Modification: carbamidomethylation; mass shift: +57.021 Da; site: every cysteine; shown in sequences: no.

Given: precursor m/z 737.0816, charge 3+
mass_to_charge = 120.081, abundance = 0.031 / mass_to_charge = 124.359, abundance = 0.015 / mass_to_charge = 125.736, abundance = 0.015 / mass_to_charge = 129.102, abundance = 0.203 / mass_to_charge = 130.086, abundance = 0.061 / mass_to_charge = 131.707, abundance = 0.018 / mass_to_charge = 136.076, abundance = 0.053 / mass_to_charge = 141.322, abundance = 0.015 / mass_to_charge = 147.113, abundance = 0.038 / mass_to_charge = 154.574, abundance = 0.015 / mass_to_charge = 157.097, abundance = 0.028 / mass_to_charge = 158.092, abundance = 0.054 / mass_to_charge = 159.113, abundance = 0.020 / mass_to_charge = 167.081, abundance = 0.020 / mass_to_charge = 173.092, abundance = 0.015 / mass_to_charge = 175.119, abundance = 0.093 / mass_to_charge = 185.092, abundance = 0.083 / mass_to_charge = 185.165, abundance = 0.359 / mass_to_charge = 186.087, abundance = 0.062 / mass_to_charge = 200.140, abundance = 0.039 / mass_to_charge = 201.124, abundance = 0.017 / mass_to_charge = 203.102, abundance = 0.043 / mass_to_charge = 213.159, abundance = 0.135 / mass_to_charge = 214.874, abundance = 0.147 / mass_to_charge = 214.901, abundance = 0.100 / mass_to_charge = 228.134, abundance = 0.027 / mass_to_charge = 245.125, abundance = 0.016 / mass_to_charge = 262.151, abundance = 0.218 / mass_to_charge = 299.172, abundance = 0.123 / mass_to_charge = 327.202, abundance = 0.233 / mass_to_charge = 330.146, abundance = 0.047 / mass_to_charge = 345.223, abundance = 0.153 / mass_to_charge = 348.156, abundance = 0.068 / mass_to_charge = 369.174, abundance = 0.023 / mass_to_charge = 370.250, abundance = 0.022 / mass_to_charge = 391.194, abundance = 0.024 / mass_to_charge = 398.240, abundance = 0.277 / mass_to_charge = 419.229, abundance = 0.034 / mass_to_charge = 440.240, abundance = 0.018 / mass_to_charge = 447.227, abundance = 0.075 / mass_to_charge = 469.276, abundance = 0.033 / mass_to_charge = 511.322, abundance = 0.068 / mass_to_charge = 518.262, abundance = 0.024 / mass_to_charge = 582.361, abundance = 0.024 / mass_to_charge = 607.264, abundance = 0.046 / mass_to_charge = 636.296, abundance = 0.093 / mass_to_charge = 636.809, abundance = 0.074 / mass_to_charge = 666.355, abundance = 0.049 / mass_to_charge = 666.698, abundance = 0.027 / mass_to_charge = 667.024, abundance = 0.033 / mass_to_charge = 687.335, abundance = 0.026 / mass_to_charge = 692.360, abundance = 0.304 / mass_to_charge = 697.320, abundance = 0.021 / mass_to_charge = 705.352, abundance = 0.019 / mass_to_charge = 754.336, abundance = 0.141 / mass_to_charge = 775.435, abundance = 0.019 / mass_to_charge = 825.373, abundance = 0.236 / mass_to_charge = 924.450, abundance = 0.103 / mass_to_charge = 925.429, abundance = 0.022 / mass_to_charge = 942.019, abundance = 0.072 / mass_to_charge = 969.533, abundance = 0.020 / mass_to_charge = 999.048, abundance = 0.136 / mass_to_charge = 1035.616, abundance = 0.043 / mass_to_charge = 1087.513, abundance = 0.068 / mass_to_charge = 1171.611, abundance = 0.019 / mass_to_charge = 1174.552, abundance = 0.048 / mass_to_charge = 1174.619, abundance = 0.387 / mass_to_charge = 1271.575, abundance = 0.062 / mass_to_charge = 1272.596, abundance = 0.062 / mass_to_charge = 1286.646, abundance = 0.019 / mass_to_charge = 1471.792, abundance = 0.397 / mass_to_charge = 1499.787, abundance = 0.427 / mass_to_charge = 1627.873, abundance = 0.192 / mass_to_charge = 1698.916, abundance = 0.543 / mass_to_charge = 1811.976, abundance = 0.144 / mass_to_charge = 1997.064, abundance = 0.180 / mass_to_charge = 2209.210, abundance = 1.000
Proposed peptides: {"VINALAKPIDGRGEIIASESR": 0.99}
Molecular formula: C95H165N29O31
Calculated monoisotopic mass: 2208.2226 Da
Precursor error: +0.2 ppm
Explained intensity: 47%
Cleavages seen: 11 of 20
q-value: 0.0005
Fragment ions:
| m/z | ion |
|---|---|
| 158.092 | y_1-17 |
| 175.119 | y_1 |
| 185.165 | a_2 |
| 186.087 | internal NA |
| 200.140 | internal AK |
| 213.159 | b_2 |
| 228.134 | internal IN |
| 245.125 | y_2-17 |
| 262.151 | y_2 |
| 299.172 | internal INA |
| 327.202 | b_3 |
| 391.194 | y_3 |
| 398.240 | b_4 |
| 511.322 | b_5 |
| 582.361 | b_6 |
| 636.809 | y_12-17^2 |
| 775.435 | y_7 |
| 942.019 | y_18^2 |
| 999.048 | y_19^2 |
| 1035.616 | b_10 |
| 1174.619 | y_11 |
| 1499.787 | y_14 |
| 1627.873 | y_15 |
| 1698.916 | y_16 |
| 1997.064 | y_19 |

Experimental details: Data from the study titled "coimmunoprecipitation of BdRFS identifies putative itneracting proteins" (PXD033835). Organism of origin: Brachypodium distachyon. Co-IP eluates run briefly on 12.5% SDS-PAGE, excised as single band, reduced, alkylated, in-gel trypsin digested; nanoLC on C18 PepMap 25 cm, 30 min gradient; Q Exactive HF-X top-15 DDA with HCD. Sample conditions: material: leaf; health: healthy; extract: co-immunoprecipitation eluate, in-gel trypsin digest. Peptides were generated by digestion with trypsin. Fragment peaks have been charge-reduced to 1+ wherever their charge could be determined.